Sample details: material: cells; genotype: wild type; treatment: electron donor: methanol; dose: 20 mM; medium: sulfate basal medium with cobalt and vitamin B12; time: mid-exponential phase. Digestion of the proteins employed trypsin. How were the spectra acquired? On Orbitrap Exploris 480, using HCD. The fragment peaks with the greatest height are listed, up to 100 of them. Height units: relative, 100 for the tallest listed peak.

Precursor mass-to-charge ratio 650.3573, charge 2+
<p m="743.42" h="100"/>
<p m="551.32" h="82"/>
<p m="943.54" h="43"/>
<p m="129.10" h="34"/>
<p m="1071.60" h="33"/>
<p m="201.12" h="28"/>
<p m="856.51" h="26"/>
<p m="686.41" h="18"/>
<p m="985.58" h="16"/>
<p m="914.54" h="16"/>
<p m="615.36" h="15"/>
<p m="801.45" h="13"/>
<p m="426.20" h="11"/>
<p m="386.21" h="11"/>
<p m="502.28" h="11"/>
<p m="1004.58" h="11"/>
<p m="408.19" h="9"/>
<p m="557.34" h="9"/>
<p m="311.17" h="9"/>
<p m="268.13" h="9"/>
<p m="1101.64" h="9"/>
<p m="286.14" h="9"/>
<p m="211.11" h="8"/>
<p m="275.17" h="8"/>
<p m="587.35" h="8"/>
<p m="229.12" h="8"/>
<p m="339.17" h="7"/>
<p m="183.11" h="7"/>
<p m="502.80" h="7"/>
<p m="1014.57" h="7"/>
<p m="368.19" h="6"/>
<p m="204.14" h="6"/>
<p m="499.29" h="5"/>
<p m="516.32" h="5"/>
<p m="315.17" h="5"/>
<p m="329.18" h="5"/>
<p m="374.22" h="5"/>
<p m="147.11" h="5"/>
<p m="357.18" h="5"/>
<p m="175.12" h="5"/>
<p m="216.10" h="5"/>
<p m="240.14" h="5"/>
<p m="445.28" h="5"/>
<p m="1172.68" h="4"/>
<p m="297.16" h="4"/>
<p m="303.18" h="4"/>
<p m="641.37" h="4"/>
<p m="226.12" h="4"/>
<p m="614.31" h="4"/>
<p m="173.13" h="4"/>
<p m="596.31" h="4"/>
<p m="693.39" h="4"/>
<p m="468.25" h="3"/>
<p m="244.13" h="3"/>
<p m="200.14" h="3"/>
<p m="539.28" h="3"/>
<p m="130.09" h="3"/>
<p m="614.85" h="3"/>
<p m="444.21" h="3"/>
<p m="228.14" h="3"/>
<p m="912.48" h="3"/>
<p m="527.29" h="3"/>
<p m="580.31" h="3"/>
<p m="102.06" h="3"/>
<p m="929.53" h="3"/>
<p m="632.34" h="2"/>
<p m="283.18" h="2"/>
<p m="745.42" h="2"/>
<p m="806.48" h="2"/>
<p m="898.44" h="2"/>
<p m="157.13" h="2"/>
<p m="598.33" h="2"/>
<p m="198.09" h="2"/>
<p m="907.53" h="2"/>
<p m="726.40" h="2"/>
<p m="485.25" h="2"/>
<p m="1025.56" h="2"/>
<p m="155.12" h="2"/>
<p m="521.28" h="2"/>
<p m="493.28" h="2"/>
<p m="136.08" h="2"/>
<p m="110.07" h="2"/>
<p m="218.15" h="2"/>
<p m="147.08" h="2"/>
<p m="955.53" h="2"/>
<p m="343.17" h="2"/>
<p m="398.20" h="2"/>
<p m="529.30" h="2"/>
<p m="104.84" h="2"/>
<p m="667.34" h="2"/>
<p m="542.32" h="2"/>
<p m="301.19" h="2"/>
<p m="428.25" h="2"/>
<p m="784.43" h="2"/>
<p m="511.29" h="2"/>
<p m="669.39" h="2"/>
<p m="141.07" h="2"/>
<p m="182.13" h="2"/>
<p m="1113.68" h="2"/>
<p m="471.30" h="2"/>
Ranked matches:
1. EVGASIGAIQAGAR, confident
PTMs: none | Calculated mass: 1298.6943 Da | Precursor mass error: +4.4 ppm | Explained intensity: 50% | Cleavages seen: 11 of 13 | Protein match: Methyl-accepting chemotaxis protein (C3Y92_00515, A0A4P6HF73) | Residues: 562-575 | Residues the ladder does not order: E1-V2, G12-A13
Interpreted peaks: y1 175.12, y3 303.18, y4 374.22, y5 502.28, y6 615.36, y7 686.41, y8 743.42, y9 856.51, y10 943.54, y11 1014.57, y12 1071.60, b2 229.12, b3 286.14, b4 357.18, b5 444.21, b7 614.31, y5-NH3 485.25, y6-NH3 598.33, y8-NH3 726.40, b2-H2O 211.11, b3-H2O 268.13, b4-H2O 339.17, b5-H2O 426.20, b6-H2O 539.28, b7-H2O 596.31, b8-H2O 667.34, a1 102.06, a2 201.12, a4 329.18, internal GAS-H2O 198.09, internal GAS 216.10, internal VGA 228.14
Probably mixed in: ADKALDVAAGIAGK [z=2] - y1 147.11, y2 204.14, y3 275.17, b3 315.17, b4 386.21, y5 445.28, b5 499.29, y6 516.32, y7 587.35, y9 801.45, b10 912.48, y10 914.54, y11 985.58